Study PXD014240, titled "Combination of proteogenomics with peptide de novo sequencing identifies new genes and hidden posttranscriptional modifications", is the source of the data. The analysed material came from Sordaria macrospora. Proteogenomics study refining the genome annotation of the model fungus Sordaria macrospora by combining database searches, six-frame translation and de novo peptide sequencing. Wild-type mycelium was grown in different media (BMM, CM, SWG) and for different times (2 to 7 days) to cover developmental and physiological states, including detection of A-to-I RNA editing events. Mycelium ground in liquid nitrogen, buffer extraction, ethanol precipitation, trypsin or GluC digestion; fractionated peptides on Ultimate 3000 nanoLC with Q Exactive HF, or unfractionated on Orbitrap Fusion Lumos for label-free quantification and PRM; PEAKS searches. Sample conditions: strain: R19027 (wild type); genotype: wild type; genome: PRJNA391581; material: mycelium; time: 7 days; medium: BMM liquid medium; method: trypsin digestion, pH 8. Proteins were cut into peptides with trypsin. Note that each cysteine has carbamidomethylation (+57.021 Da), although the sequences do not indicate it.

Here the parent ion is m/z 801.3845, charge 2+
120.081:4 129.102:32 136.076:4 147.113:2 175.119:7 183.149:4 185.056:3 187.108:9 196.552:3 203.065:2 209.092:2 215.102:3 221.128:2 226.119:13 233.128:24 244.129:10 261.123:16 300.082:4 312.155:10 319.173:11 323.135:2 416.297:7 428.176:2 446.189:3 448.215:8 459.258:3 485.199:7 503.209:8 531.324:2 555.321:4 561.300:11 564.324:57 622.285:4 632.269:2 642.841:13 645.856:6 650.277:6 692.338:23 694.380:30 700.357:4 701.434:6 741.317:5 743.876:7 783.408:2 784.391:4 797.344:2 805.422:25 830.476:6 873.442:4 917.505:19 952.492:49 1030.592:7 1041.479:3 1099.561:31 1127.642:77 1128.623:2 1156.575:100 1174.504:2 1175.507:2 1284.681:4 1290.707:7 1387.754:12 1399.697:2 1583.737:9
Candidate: DSDKGFFLMIEGSR
Assignment confidence: firm
Mods: none | Elemental formula: C70H108N18O23S | Monoisotopic mass: 1600.7555 Da | Precursor mass error: -0.7 ppm | Intensity explained: 47% | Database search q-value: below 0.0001 | Protein match: Alkaline phosphatase (SMACR_01952, A0A8S8ZLL2) | Residues: 335-348 | Protein's organism: Sordaria macrospora | Measured neutral mass: 1600.754 Da
Annotation:
immonium F	120.08
y1	175.12
b2-H2O	185.06
b2	203.07
int(DK)	244.13
b3-H2O	300.08
y3	319.17
b4-H2O	428.18
b4	446.19
y4	448.22
b5-H2O	485.20
b5	503.21
y5	561.30
a6	622.29
b6-H2O	632.27
y11^2+	642.84
b6	650.28
y6	692.34
y12^2+	700.36
y13^2+	743.88
b7	797.34
y7	805.42
y8	952.49
b9	1041.48
y9	1099.56
y10	1156.58
y11	1284.68
y12	1399.70
Another precursor seems to contribute: DVPYPLSEAVDKLR/2 at m/z 801.43, with b2 215.10, b3 312.16, y3 416.30, y4 531.32, y6 701.43, y7 830.48, y8 917.51, y9 1030.59, y10 1127.64, y11 1290.71, y12 1387.75